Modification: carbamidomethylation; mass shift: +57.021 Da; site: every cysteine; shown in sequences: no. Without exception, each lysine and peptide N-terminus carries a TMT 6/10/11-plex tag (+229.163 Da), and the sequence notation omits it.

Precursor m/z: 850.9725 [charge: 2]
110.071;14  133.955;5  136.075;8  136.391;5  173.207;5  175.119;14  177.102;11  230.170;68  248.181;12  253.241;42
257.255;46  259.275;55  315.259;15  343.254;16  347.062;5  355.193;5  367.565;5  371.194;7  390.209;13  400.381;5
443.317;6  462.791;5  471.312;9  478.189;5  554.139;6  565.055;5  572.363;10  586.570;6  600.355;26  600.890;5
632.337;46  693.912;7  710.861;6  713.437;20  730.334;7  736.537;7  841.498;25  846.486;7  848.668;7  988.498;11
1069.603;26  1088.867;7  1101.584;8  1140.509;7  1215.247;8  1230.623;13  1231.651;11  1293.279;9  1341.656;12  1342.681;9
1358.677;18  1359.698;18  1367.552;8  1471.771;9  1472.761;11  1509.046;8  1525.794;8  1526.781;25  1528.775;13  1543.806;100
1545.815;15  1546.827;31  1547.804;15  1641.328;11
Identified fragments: 175.12 -> y1; 390.21 -> y3; 632.34 -> y5; 988.50 -> y8; 1101.58 -> y9; 1230.62 -> y10; 1358.68 -> y11; 343.25 -> b1; 471.31 -> b2; 600.36 -> b3; 713.44 -> b4; 841.50 -> b5; 1069.60 -> b7; 730.33 -> y6-17; 1341.66 -> y11-17; 315.26 -> a1; 443.32 -> a2; 572.36 -> a3; 371.19 -> internal QEL; 230.17 -> whole tag
Interpretation: LQELQIDLEQSR - 0.99
Mods: only the fixed ones
Elemental formula: C70[13C]4H126N19[15N]O25
Monoisotopic mass: 1699.9308 Da
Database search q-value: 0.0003
Protein's organism: Mytilus galloprovincialis
Order taken from the database: I6-D7, L8-E9, Q10-S11

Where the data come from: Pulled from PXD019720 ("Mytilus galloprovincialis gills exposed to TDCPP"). The sample is from Mytilus galloprovincialis. Recorded for this sample: run type: fraction series; material: gills; mixed conditions: control, solvent control (acetone) and TDCPP 10 µg/L at 7 and 28 days; extract: high pH reversed-phase peptide fraction; fraction: fraction 4. The proteins were cleaved with trypsin. Data acquired on LTQ Orbitrap Elite.